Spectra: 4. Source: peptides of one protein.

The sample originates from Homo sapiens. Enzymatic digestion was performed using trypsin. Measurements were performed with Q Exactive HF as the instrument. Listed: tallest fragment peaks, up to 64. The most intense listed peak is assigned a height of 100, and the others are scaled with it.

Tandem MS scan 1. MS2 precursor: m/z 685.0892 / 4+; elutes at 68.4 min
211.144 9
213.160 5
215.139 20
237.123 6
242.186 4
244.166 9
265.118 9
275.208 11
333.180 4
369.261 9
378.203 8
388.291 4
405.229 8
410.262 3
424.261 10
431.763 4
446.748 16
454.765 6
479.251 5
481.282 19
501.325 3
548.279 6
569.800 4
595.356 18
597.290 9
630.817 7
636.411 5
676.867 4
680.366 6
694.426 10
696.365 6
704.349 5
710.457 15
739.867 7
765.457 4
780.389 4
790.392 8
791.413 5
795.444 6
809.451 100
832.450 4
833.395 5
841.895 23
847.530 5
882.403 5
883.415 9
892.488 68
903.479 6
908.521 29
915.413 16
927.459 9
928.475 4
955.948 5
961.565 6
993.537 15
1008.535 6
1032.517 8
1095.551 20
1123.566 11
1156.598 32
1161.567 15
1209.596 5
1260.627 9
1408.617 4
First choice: LVRPEVDVM[+15.9949]CTAFHDNEETFLKK (99%)
Marked peaks:
275.208 → y2
388.291 → y3
636.411 → y5
765.457 → y6
1008.535 → y8
1123.566 → y9
1260.627 → y10
630.817 → y10 2+
704.349 → y11 2+
739.867 → y12 2+
790.392 → y13 2+
841.895 → y14 2+
915.413 → y15 2+
213.160 → b2
369.261 → b3
595.356 → b5
694.426 → b6
809.451 → b7
405.229 → b7 2+
908.521 → b8
454.765 → b8 2+
883.415 → y15-CH4SO 2+
955.948 → y16-H2O 2+
242.186 → LK internal

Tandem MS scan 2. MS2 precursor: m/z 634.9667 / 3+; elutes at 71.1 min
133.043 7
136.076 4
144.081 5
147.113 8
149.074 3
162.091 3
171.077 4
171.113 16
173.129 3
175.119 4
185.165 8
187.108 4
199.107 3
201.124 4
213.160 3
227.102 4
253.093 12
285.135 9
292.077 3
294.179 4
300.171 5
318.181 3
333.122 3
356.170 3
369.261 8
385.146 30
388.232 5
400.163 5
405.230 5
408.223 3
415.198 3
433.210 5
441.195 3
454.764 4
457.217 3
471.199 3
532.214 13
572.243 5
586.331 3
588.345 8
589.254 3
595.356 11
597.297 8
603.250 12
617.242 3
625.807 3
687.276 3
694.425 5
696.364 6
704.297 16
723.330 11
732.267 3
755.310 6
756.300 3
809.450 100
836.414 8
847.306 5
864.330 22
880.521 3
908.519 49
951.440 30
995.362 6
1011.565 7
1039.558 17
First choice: LVRPEVDVMC[+57.0215]TAFHDN (99%)
Marked peaks:
385.146 → y3
532.214 → y4
603.250 → y5
704.297 → y6
864.330 → y7
995.362 → y8
213.160 → b2
369.261 → b3
595.356 → b5
694.425 → b6
809.450 → b7
405.230 → b7 2+
908.519 → b8
454.764 → b8 2+
1039.558 → b9
687.276 → y6-NH3
847.306 → y7-NH3
185.165 → a2
880.521 → a8
1011.565 → a9
199.107 → PE-CO internal
227.102 → PE internal
253.093 → HD internal
285.135 → FH internal
292.077 → MC[+57.0215] internal
333.122 → C[+57.0215]TA internal
356.170 → AFH internal
400.163 → FHD internal
441.195 → PEVD internal
457.217 → TAFH internal
471.199 → AFHD internal
133.043 → immonium C(cam)

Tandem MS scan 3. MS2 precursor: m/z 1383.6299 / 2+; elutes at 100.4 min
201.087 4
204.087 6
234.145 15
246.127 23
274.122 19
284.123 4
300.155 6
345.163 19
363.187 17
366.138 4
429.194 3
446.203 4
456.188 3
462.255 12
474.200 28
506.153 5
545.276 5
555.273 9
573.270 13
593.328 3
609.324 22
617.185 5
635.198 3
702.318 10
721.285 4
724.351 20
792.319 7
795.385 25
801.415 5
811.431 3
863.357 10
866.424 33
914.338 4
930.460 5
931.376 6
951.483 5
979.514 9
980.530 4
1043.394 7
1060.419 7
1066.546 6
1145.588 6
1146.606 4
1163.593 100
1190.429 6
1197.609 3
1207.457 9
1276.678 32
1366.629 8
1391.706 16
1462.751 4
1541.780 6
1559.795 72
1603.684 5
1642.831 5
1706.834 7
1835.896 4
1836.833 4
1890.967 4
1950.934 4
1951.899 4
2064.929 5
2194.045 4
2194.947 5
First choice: C[+57.0215]IAEVENDEM[+15.9949]PADLPSLAADFVESK (99%)
Marked peaks:
234.145 → y2
363.187 → y3
462.255 → y4
609.324 → y5
724.351 → y6
795.385 → y7
866.424 → y8
979.514 → y9
1066.546 → y10
1163.593 → y11
1276.678 → y12
1391.706 → y13
1462.751 → y14
1559.795 → y15
1706.834 → y16
1835.896 → y17
2064.929 → y19
274.122 → b2
345.163 → b3
474.200 → b4
573.270 → b5
702.318 → b6
931.376 → b8
1060.419 → b9
1207.457 → b10
1603.684 → b14
1145.588 → y11-H2O
1541.780 → y15-H2O
1642.831 → y16-CH4SO
456.188 → b4-H2O
1043.394 → b9-NH3
1190.429 → b10-NH3
1836.833 → b17-CH4SO
246.127 → a2
446.203 → a4
545.276 → a5
201.087 → AE internal
284.123 → PAD internal
300.155 → AEV internal
506.153 → NDEM[+15.9949] internal

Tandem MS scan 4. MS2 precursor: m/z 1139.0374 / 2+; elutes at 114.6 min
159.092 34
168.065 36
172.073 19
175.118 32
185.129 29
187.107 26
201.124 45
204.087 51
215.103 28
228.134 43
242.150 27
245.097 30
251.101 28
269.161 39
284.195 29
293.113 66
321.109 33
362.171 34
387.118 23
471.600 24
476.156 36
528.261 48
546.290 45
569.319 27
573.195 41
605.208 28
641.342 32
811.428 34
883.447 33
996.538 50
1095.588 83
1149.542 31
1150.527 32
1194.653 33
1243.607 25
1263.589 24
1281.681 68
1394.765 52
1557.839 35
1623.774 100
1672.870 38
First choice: M[+15.9949]PC[+57.0215]AEDYLSVVLNQLC[+57.0215]VLH (95%); or MP[+15.9949]C[+57.0215]AEDYLSVVLNQLC[+57.0215]VLH (5%)
Marked peaks (top candidate):
269.161 → y2
528.261 → y4
641.342 → y5
883.447 → y7
996.538 → y8
1095.588 → y9
1194.653 → y10
1281.681 → y11
1394.765 → y12
1557.839 → y13
1672.870 → y14
245.097 → b2
476.156 → b4
605.208 → b5
387.118 → b3-H2O
573.195 → PC[+57.0215]AED internal

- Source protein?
  Albumin (ALB, P02768).

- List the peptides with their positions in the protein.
  LVRPEVDVMCTAFHDN (139-154), LVRPEVDVMCTAFHDNEETFLKK (139-161), CIAEVENDEMPADLPSLAADFVESK (313-337), MPCAEDYLSVVLNQLCVLH (470-488).

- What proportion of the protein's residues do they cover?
  The protein has 609 residues and they cover 67 of them (11%).